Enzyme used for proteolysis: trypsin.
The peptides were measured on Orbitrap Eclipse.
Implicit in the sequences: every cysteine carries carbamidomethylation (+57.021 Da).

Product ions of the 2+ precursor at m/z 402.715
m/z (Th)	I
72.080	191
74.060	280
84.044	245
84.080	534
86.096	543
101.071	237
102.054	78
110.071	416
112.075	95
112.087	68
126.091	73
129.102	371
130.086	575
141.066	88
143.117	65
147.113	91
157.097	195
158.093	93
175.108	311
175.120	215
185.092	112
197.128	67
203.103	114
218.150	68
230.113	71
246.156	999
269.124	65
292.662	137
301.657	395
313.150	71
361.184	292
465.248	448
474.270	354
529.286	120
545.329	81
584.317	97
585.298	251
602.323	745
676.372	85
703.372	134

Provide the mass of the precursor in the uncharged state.
A neutral mass of 803.415 Da follows from (m/z − 1.00728) × 2.

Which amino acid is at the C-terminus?
R, that is, arginine.

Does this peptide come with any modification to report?
Modifications to report: none.

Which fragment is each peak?
175.120 y1; 246.156 y2; 602.323 y6; 703.372 y7; 203.103 b2; 158.093 y1-17; 584.317 y6-18; 585.298 y6-17; 292.662 y6-18^2; 185.092 b2-18; 74.060 a1; 175.108 a2; 112.087 Imm-R-17

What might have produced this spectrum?
TTTGTPAR
Estimated probability: 95%
Other possibilities: none

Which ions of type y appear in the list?
y1, y2, y6 and y7.

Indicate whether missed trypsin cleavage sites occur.
No.